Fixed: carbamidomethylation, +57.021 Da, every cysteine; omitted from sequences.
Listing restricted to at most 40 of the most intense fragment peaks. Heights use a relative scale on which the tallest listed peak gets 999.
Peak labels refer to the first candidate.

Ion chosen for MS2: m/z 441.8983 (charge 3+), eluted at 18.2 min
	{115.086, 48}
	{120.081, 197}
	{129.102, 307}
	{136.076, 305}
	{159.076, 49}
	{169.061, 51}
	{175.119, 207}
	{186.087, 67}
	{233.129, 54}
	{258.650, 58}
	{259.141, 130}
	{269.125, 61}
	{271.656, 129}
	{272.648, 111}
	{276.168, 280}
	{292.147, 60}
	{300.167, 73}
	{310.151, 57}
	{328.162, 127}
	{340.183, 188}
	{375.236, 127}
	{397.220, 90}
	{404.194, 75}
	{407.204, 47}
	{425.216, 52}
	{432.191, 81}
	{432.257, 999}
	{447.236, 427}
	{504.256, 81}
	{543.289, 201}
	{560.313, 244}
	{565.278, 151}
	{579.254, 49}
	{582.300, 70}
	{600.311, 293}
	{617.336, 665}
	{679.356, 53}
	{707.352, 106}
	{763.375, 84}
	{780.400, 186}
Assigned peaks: 175.119 -> y(1) +R, 375.236 -> y(3) +VT, 432.257 -> y(4) +G, 560.313 -> y(5) +Q, 617.336 -> y(6) +G, 780.400 -> y(7) +Y, 276.168 -> b(2) +FK, 447.236 -> b(5) +GGG, 272.648 -> b(6)(2+) +P, 707.352 -> b(7) +Y, 543.289 -> y(5)-17, 271.656 -> y(5)-18(2+), 600.311 -> y(6)-17, 300.167 -> y(6)-18(2+), 763.375 -> y(7)-17, 259.141 -> b(2)-17, 679.356 -> a(7), 186.087 -> int(GQ), 269.125 -> int(GGGP), 120.081 -> F immonium, 136.076 -> Y immonium
Ranked matches:
1) FKGGGPYGQGVTR (prob. 98%)
Modifications: none
Calculated mass: 1322.6731 Da
Mass error: -0.0 ppm
Explained intensity: 74%
Cleavages seen: 8 of 12
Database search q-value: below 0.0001
Observed mass: 1322.673 Da
Order not shown by the fragments: F1-K2, V11-T12

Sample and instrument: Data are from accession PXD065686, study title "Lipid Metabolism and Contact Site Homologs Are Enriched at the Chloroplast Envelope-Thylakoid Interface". The sample was prepared from Lathyrus oleraceus. Sample conditions: material: chloroplast membrane fraction; extract: sucrose gradient membrane fraction, in-gel tryptic digest. Protein digestion was performed with trypsin. Instrument used: Orbitrap Eclipse.